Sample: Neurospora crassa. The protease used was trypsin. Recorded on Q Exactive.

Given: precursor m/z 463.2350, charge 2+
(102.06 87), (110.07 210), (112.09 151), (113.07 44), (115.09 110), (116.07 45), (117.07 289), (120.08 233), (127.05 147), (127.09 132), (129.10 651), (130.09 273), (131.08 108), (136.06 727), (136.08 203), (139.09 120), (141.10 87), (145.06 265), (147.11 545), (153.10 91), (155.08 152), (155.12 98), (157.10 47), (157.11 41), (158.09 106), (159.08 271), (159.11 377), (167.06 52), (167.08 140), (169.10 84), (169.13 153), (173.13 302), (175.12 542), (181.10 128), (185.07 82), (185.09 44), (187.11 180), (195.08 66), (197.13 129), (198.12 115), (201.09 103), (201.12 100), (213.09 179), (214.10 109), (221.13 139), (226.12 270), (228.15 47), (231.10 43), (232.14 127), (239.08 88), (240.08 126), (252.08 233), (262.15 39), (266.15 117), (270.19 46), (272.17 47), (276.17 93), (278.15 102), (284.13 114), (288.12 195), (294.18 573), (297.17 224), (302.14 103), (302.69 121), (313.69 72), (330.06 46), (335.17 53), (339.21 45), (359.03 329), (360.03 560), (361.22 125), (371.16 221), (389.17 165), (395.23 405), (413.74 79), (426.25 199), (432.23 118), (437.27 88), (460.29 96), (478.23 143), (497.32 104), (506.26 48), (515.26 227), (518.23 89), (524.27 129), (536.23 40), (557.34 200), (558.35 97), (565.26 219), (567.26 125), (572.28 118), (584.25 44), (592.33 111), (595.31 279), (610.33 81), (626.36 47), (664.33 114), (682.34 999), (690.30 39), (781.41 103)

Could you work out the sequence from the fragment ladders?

Given a precursor m/z of 463.2350 and a charge of 2+, the neutral mass equals 924.455 Da.

y series from the C-terminal end, starting value H2O + H+ (19.018):
y1 147.11: +128.09 = K
y2 294.18: +147.07 = F
y3 395.23: +101.05 = T
y4 524.27: +129.04 = E
y5 595.31: +71.04 = A
y6 682.34: +87.03 = S
y7 781.41: +99.07 = V
From the last y ion to the whole peptide (MH+): 144.05 = a gap that fits G + S (order open)

The steps fix [gap 144.05]VSAETFK, where a mass stands for residues that they leave open.

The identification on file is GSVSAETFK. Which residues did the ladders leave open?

GS accounts for the 144.05 gap (calc. 144.053).
The whole peptide comes to 924.455 Da, against 924.455 measured.

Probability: 99%
Peak annotations: {"102.06": "Imm-E", "117.07": "a2", "120.08": "Imm-F", "127.05": "b2-H2O", "129.10": "y1-H2O", "130.09": "y1-NH3", "145.06": "b2", "147.11": "y1", "226.12": "b3-H2O", "276.17": "y2-H2O", "284.13": "internal AET-H2O", "288.12": "internal SAE", "294.18": "y2", "302.14": "internal AET", "389.17": "internal SAET", "395.23": "y3", "506.26": "y4-H2O", "524.27": "y4", "595.31": "y5", "664.33": "y6-H2O", "682.34": "y6", "781.41": "y7"}